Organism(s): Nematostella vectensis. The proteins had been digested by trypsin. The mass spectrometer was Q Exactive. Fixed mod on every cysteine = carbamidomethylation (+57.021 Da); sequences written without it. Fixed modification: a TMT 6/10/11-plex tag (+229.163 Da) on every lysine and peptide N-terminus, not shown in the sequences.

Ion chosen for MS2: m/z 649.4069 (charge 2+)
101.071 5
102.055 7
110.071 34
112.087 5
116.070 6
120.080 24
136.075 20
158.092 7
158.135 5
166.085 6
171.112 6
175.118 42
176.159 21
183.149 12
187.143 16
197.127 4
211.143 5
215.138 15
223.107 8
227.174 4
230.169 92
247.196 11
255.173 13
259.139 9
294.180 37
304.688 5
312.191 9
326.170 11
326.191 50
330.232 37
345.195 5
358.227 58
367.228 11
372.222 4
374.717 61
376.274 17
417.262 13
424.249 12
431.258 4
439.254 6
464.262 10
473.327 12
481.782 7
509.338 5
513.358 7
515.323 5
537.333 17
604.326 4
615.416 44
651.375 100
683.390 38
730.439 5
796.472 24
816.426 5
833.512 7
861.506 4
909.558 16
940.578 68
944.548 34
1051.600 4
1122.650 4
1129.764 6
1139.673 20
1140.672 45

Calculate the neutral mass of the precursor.
1296.799 Da, calculated as (m/z − 1.00728) × 2.

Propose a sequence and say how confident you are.
QPLDLLLTR, confident

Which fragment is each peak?
230.169 -> cleaved tag, 940.578 -> y8, 358.227 -> b1, 615.416 -> y5, 175.118 -> y1, 683.390 -> b4, 330.232 -> a1, 796.472 -> b5, 909.558 -> b6, 326.170 -> internal PLD, 259.139 -> y2-NH3, 158.092 -> y1-NH3, 439.254 -> internal PLDL, 112.087 -> R-NH3 immonium, 730.439 -> y6, 101.071 -> Q immonium, 372.222 -> y3-NH3

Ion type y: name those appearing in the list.
y1, y5, y6 and y8.